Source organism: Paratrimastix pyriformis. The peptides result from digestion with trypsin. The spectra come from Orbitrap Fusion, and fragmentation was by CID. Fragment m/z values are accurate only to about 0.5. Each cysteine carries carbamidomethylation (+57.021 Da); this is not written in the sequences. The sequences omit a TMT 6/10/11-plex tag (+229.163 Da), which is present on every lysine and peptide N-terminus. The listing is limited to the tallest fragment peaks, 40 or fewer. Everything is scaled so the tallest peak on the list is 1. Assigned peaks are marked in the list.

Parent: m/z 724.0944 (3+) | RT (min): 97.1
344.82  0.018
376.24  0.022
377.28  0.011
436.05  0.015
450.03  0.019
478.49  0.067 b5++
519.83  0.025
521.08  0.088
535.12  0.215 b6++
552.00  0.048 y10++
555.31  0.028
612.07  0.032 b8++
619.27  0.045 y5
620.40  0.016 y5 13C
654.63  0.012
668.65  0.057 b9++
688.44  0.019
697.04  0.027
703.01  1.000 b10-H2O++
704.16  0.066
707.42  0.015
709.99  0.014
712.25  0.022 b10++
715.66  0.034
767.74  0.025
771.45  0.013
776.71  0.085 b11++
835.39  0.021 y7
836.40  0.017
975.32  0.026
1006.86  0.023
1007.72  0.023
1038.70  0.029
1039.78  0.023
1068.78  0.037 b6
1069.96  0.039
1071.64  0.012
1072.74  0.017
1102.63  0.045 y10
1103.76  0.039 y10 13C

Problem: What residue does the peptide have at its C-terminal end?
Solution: Arginine (R).

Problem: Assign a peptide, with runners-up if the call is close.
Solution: {"TKPIGLPGLSEPTVM(ox)R": "99%"}

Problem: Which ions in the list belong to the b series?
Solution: b5, b6, b8, b9, b10 and b11.

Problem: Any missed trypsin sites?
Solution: No missed sites.